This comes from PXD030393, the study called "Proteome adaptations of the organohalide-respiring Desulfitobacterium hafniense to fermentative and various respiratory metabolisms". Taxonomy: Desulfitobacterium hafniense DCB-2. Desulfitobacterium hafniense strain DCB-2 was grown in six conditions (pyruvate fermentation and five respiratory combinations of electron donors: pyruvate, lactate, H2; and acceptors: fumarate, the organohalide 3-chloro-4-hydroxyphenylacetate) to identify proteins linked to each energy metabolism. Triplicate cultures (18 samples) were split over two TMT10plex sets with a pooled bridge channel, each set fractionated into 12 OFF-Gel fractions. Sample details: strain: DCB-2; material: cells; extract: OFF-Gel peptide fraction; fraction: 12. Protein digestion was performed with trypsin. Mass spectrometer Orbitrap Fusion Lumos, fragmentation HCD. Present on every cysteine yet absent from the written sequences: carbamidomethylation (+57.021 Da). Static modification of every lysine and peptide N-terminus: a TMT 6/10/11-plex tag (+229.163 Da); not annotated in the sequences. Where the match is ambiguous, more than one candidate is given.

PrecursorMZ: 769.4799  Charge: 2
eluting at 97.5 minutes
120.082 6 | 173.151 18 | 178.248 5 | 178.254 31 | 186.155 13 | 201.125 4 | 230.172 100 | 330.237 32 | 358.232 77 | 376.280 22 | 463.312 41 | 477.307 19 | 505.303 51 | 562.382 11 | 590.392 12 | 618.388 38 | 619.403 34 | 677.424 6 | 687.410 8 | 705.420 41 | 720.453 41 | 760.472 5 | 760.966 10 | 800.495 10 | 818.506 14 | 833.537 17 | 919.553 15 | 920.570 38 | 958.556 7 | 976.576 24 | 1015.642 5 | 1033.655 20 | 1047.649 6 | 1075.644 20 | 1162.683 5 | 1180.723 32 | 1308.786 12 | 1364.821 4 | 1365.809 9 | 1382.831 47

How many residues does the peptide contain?
Residue count: 10.

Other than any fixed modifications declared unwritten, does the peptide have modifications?
No, none to report.

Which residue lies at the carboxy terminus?
Lysine, symbol K.

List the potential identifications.
QFLSLTGVSK (99%)

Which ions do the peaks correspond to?
376.28 y1 | 463.31 y2 | 562.38 y3 | 619.40 y4 | 720.45 y5 | 833.54 y6 | 920.57 y7 | 1033.66 y8 | 1180.72 y9 | 358.23 b1 | 505.30 b2 | 618.39 b3 | 705.42 b4 | 818.51 b5 | 919.55 b6 | 976.58 b7 | 1075.64 b8 | 1162.68 b9 | 1015.64 y8-H2O | 687.41 b4-H2O | 800.50 b5-H2O | 330.24 a1 | 477.31 a2 | 590.39 a3 | 677.42 a4 | 1047.65 a8 | 760.47 p-H2O++ | 760.97 p-NH3++ | 201.13 internal-LS | 120.08 imm. F | 230.17 whole tag

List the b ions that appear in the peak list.
b1, b2, b3, b4, b5, b6, b7, b8 and b9.

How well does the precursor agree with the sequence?
Compared with the calculated m/z (769.4713), the error amounts to +11.1 ppm.

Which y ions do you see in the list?
y1, y2, y3, y4, y5, y6, y7, y8 and y9.

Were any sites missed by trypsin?
The peptide contains none.